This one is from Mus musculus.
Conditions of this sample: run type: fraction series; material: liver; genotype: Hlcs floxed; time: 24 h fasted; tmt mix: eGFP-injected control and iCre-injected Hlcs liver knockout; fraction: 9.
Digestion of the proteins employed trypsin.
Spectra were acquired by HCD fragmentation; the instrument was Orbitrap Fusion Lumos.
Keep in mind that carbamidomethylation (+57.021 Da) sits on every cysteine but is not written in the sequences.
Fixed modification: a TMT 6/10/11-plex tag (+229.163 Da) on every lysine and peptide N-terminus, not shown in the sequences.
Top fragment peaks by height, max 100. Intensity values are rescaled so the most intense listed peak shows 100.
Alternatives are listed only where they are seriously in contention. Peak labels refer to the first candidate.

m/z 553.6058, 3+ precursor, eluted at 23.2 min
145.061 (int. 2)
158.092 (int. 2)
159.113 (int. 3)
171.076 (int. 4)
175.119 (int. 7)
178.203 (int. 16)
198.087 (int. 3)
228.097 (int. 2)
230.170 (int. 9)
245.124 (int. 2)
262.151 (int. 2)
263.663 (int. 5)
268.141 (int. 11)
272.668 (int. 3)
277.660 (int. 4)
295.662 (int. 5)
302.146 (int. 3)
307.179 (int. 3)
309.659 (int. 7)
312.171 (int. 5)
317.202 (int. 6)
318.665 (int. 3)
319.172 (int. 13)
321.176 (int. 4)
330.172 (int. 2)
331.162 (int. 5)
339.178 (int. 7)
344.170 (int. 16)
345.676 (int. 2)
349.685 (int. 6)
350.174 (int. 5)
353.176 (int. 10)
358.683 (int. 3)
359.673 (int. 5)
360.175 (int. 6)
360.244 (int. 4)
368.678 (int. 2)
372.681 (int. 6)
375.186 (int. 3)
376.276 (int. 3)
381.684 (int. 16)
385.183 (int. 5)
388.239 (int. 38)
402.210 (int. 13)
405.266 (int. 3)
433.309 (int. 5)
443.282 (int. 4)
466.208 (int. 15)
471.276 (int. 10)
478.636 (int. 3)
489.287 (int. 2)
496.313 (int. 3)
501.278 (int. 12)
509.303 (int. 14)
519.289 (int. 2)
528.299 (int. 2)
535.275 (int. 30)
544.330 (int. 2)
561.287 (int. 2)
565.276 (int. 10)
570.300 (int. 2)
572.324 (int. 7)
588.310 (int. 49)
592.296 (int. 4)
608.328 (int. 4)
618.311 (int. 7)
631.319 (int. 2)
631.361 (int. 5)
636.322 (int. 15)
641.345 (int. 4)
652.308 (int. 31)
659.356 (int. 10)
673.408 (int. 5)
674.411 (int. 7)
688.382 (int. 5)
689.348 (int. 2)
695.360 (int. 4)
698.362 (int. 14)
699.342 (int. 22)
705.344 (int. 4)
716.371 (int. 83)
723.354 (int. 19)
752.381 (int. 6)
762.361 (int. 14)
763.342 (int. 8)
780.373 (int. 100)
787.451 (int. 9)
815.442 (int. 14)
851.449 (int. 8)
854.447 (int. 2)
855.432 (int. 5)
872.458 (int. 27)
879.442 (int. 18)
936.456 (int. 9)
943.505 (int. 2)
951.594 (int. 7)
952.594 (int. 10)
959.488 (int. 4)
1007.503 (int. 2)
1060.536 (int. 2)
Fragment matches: 158.092 y1-NH3; 175.119 y1; 230.170 whole tag; 245.124 y2-NH3; 262.151 y2; 302.146 y3-NH3; 317.202 b1; 319.172 y3; 360.244 a2; 381.684 y7-H2O^2+; 388.239 b2; 402.210 y4-CH4SO; 466.208 y4; 471.276 b3-CH4SO; 501.278 y5-CH4SO; 535.275 b3; 565.276 y5; 572.324 b4-CH4SO; 588.310 y6-CH4SO; 608.328 a4; 618.311 b4-H2O; 636.322 b4; 652.308 y6; 659.356 b5-CH4SO; 695.360 a5; 705.344 b5-H2O; 716.371 y7-CH4SO; 723.354 b5; 752.381 a6; 762.361 b6-H2O; 763.342 y7-NH3; 780.373 b6; 815.442 y8-CH4SO; 851.449 a7; 872.458 y9-CH4SO; 879.442 b7; 936.456 y9; 943.505 b8-CH4SO; 959.488 y10-CH4SO; 1007.503 b8; 1060.536 y11-CH4SO
ID: SAM[Oxidation]TSGVQSVM[Oxidation]GSR
Reliability: high, 99%
Molecular formula: C62[13C]4H116N19[15N]O25S2 | Intensity explained: 67% | Backbone bonds with an ion: 13 of 13 | Protein: Perilipin-3 (Plin3, Q9DBG5) | Organism: Mus musculus | Residues the ladder does not order: none